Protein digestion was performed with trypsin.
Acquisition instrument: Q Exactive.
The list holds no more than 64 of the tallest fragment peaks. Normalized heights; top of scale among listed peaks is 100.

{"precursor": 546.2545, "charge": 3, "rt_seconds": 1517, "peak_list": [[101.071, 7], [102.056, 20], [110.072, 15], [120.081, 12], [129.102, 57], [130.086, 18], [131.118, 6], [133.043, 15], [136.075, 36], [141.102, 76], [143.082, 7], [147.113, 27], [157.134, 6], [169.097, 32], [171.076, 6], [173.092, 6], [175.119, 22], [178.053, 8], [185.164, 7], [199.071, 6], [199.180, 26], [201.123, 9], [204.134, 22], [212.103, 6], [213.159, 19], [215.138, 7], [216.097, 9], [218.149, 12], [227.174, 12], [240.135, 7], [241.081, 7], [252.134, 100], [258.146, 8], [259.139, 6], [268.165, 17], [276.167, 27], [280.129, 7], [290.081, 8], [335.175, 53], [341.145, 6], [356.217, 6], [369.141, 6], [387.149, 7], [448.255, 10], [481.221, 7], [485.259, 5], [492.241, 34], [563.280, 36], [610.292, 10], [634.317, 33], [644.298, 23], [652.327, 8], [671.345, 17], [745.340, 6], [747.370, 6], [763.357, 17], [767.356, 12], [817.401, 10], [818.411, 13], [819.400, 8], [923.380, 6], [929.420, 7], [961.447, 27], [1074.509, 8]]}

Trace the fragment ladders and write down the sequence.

Precursor record: m/z 546.2545 | charge 3+ | neutral mass 1635.742 Da.

y-ion series, C-terminus onward, starting at 19.018 (water plus a proton):
y1 175.119: +156.101 = R
y2 276.167: +101.048 = T
y4 492.241: +216.074 = a gap consistent with D + T, or E + S
y5 563.280: +71.039 = A
y6 634.317: +71.037 = A
y7 763.357: +129.040 = E
y8 923.380: +160.023 = C(+57.02)
Going from the last y ion to the whole peptide (MH+): 713.37 = an open gap

We read the b series from the N-terminus, starting from a proton (1.007):
b2 227.174: +226.167 = maybe L/I + L/I
b3 356.217: +129.043 = E
b4 485.259: +129.042 = E

b 485.259 plus y 923.380 differs from the neutral mass plus two protons by 229.12 = a gap consistent with Q + T

From these steps alone: [226.167]EE[229.12]C(+57.02)EAA[216.074]TR.

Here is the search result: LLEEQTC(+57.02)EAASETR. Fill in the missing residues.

- LL: calculated 226.168, observed 226.167
- QT: calculated 229.106, observed 229.12
- SE: calculated 216.075, observed 216.074
Its calculated mass is 1635.741 Da, and the precursor gives 1635.742.

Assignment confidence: 0.99
Matched peaks: 101.071 = imm Q | 102.056 = imm E | 133.043 = imm C(cam) | 175.119 = y1 | 199.180 = a2 | 227.174 = b2 | 259.139 = y2-NH3 | 276.167 = y2 | 356.217 = b3 | 369.141 = int. EEQ-H2O | 387.149 = int. EEQ | 485.259 = b4 | 492.241 = y4 | 563.280 = y5 | 634.317 = y6 | 745.340 = y7-H2O | 763.357 = y7 | 923.380 = y8